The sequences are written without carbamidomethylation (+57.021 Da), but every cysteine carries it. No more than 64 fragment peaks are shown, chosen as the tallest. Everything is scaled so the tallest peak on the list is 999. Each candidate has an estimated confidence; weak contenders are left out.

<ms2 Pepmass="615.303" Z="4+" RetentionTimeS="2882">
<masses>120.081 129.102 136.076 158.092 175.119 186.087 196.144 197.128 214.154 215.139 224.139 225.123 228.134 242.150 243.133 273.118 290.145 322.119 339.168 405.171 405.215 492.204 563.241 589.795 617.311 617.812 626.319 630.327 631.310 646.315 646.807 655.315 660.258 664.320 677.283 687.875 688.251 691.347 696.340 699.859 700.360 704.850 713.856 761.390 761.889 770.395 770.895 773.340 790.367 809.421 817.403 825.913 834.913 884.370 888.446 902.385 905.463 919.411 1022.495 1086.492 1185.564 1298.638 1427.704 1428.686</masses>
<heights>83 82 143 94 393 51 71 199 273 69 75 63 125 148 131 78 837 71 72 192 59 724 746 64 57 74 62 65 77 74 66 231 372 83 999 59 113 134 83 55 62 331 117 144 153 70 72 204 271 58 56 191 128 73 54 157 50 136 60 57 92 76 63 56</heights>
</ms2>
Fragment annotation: 120.08 -> Imm-F; 136.08 -> Imm-Y; 158.09 -> y1-17; 175.12 -> y1; 186.09 -> int. NA; 214.15 -> a2; 215.14 -> int. LE-28; 224.14 -> b2-18; 225.12 -> b2-17; 228.13 -> int. LN; 242.15 -> b2; 243.13 -> int. LE; 273.12 -> y2-17; 290.15 -> y2; 405.17 -> y3; 405.22 -> b3; 492.20 -> y4; 563.24 -> y5; 589.80 -> b10-18^2; 630.33 -> b5-18; 631.31 -> b5-17; 655.32 -> b11-18^2; 660.26 -> y6-17; 664.32 -> b11^2; 677.28 -> y6; 704.85 -> b12-18^2; 713.86 -> b12^2; 761.39 -> b13-18^2; 761.89 -> b13-17^2; 770.40 -> b13^2; 770.90 -> b13^2 13C; 773.34 -> y7-17; 790.37 -> y7; 825.91 -> b14-18^2; 834.91 -> b14^2; 888.45 -> b7-17; 902.39 -> y8-17; 905.46 -> b7; 919.41 -> y8
Shortlist: {"QLYKDKEFGSMVLELNASDDR": "almost certain"}
Chemical formula: C106H168N28O37S; Explained intensity: 81%; Backbone bonds with an ion: 13 of 20; From protein: Replication factor C subunit 5 (RFC5, P40937); Residues: 76-96; Measured neutral mass: 2457.183 Da; Order not shown by the fragments: Q1-L2, K4-E7, F8-M11

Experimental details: Origin (species): Homo sapiens. Protein digestion was performed with trypsin. Spectra were acquired by HCD fragmentation.